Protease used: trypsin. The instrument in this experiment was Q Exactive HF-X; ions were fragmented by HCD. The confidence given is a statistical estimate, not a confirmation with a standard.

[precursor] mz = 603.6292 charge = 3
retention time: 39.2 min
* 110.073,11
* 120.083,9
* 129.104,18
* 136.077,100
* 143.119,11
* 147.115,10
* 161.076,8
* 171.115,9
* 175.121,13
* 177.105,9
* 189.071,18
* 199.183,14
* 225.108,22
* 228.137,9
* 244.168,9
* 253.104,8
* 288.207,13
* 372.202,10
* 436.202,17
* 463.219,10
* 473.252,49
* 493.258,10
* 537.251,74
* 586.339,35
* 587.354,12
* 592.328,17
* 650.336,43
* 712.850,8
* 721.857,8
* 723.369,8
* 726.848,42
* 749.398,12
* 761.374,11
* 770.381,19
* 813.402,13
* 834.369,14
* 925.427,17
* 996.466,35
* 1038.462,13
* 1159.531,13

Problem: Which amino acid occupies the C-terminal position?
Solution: That is arginine (R).

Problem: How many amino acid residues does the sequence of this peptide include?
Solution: Residue count: 15.

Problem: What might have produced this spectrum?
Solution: LNQHVMSDAYLTNM(ox)R
Match confidence: 0.99

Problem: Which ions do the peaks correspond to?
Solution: 175.121 -> y1, 436.202 -> y3, 537.251 -> y4, 650.336 -> y5, 813.402 -> y6, 228.137 -> b2, 493.258 -> b4, 592.328 -> b5, 723.369 -> b6, 925.427 -> b8, 463.219 -> b8²⁺, 996.466 -> b9, 1159.531 -> b10, 372.202 -> y3-CH4SO, 473.252 -> y4-CH4SO, 586.339 -> y5-CH4SO, 749.398 -> y6-CH4SO, 110.073 -> Imm-H, 136.077 -> Imm-Y

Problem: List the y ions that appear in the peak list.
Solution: y1, y3, y4, y5 and y6.

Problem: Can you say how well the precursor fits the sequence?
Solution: Calculated m/z 603.6188 implies an error of +17.2 ppm.